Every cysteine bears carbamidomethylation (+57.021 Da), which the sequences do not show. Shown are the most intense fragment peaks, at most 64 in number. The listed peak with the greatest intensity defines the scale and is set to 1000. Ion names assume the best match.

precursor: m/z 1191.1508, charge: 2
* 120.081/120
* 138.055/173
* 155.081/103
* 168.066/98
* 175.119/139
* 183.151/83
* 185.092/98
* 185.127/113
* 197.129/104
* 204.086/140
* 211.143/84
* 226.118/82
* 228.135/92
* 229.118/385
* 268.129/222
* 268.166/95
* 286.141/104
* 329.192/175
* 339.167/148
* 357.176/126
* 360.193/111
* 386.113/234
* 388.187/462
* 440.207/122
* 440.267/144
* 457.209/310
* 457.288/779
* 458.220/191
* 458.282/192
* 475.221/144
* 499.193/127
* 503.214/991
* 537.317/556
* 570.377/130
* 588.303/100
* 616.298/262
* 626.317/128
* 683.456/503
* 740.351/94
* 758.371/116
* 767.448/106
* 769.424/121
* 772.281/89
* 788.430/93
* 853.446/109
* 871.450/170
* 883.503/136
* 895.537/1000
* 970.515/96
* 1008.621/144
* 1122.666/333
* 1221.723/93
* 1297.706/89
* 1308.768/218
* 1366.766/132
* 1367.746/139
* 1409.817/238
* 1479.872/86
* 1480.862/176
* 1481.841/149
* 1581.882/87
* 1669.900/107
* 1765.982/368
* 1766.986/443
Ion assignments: {"155.081": "internal-PG", "183.151": "internal-LP-CO", "185.092": "internal-PS", "211.143": "internal-LP", "228.135": "internal-NI", "229.118": "internal-LD", "268.129": "internal-PST-H2O", "268.166": "internal-LPG", "286.141": "internal-PST", "357.176": "internal-PSTA", "360.193": "a3", "388.187": "b3", "440.267": "y4-NH3", "457.288": "y4", "475.221": "a4", "503.214": "b4", "570.377": "y5", "588.303": "a5", "616.298": "b5", "683.456": "y6", "883.503": "y17 2+", "895.537": "y8", "1008.621": "y9", "1122.666": "y10", "1221.723": "y11", "1308.768": "y12", "1409.817": "y13", "1480.862": "y14", "1581.882": "y15", "1765.982": "y17", "1766.986": "y17 M+1"}
Plausible peptides:
1. [-17.0265]-QYLDLPSTATSVNIPDLLPGRK	90%
Modified residues: cyclisation to pyroglutamate on the N-terminus; Molecular formula: C107H173N27O34; Mass error: +9.7 ppm; Share of listed intensity explained: 63%; From protein: Fibronectin (FN1, P02751); Measured neutral mass: 2380.287 Da; Stretches of unproven order: Q1-L3, P6-S7, P15-D16, P19-K22

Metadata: Material from Homo sapiens was analysed. Recorded for this sample: material: breast tumour tissue (FFPE) spiked with super-SILAC mix. Ion dissociation was performed by HCD.